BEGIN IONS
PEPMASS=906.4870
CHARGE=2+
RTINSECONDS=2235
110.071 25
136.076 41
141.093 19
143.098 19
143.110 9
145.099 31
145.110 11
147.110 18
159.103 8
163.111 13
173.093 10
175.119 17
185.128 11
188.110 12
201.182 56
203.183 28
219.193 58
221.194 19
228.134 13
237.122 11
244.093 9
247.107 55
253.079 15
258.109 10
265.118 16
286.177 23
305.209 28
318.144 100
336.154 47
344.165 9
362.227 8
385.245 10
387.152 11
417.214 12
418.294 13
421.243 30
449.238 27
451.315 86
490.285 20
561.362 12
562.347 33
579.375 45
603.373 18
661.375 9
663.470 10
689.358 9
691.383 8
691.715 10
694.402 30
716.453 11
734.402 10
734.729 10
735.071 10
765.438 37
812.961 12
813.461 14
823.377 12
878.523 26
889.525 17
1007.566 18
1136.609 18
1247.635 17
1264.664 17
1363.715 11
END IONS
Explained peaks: 318.144 is b3-H2O | 451.315 is y1 | 247.107 is b2-H2O | 336.154 is b3 | 579.375 is y2 | 136.076 is Imm-Y | 765.438 is y4 | 562.347 is y2-NH3 | 694.402 is y3 | 421.243 is a4 | 305.209 is intact tag | 449.238 is b4 | 878.523 is y5 | 286.177 is internal-TAL | 1007.566 is y6 | 1136.609 is y7 | 1264.664 is y8 | 1247.635 is y8-NH3 | 265.118 is b2 | 228.134 is internal-VQ | 561.362 is y2-H2O | 185.128 is internal-AL | 237.122 is a2 | 387.152 is internal-QEE | 385.245 is internal-TALV | 258.109 is internal-QE | 173.093 is internal-TA | 244.093 is internal-DQ
Assignment: YTALVQEELADQK(itraq8)
Chance of being right: 99%
Other candidates: none found
Molecular formula: C73[13C]7H130N19[15N]O27; Error: -1.4 ppm; Backbone bonds with an ion: 11 of 12; Measured neutral mass: 1810.959 Da; Residues whose order the peaks leave open: Y1-T2

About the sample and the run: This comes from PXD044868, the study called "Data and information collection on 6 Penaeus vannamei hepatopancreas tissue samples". Sample organism: Penaeus vannamei. The digest was prepared with trypsin. Measured on Q Exactive HF.